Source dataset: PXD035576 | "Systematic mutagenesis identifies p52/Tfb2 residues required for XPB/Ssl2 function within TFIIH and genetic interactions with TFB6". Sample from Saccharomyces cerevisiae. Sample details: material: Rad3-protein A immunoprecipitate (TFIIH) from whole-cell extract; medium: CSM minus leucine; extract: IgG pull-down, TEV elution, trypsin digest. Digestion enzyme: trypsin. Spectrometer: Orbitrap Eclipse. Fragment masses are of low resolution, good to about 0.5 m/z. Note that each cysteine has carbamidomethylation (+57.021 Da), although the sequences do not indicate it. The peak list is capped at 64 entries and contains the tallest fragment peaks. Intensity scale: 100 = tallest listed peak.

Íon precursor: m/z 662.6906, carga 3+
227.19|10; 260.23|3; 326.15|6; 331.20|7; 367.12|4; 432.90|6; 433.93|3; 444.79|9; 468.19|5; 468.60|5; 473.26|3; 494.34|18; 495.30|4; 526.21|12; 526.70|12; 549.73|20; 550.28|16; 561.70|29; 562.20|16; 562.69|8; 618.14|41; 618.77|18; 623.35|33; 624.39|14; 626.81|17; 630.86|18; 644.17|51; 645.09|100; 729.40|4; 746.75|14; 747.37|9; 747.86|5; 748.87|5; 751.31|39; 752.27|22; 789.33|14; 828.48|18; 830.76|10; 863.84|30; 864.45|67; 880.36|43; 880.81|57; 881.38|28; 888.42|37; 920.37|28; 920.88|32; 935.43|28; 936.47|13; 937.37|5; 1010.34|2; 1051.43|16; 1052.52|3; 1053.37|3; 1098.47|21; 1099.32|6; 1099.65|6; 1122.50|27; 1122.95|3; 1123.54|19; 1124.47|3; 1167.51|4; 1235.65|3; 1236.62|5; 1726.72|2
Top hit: IIVFSDNVYALQEYALK 0.99
Modified residues: none
Calculated monoisotopic mass: 1985.0510 Da
Matched intensity: 61%
Cleavages seen: 13 of 16
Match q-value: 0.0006
From protein: General transcription and DNA repair factor IIH helicase/translocase subunit XPB/SSL2 (SSL2, Q00578)
Species: Saccharomyces cerevisiae
Neutral mass: 1985.050 Da
Residues the ladder does not order: S5-N7
Peak annotations:
b2: 227.19
y2: 260.23
b3: 326.15
y3: 331.20
y7 2+: 432.90
b8 2+: 444.79
y8 2+: 468.19
b4: 473.26
y4: 494.34
y4 M+1: 495.30
b9 2+: 526.21
y9 2+: 549.73
b10 2+: 561.70
b11 2+: 618.14
y5: 623.35
y5 M+1: 624.39
b13 2+: 746.75
y6: 751.31
y6 M+1: 752.27
b7: 789.33
b14 2+: 828.48
y14 2+: 830.76
b15 2+: 863.84
y7: 864.45
y15 2+: 880.81
b8: 888.42
b16 2+: 920.88
y8: 935.43
y8 M+1: 936.47
b9: 1051.43
b9 M+1: 1052.52
y9: 1098.47
y9 M+1: 1099.32
b10: 1122.50
b11: 1235.65
b15: 1726.72